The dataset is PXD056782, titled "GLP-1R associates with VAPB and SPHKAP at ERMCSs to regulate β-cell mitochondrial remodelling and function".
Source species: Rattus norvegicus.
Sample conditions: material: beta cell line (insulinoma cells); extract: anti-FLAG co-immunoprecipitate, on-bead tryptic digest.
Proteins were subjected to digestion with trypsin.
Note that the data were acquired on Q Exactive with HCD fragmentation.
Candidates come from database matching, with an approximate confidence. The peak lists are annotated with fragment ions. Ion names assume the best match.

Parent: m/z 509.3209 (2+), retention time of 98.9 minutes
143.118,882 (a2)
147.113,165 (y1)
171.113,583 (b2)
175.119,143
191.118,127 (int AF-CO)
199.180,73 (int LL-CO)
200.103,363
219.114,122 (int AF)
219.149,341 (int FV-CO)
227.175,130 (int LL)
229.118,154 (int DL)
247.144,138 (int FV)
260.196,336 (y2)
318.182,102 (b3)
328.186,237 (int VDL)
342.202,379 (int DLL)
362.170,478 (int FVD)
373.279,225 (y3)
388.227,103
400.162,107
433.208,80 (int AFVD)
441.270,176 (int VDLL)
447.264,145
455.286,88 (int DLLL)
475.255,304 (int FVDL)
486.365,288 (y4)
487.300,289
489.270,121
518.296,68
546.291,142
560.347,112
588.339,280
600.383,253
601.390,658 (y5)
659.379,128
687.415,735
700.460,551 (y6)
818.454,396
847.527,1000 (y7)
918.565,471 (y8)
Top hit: VAFVDLLLK, probability 99%
Modified residues: none
Formula: C50H84N10O12
Monoisotopic mass: 1016.6270 Da
Error: +0.2 ppm
Share of listed intensity explained: 71%
Bond coverage: 8 of 8
Residues whose order the peaks leave open: none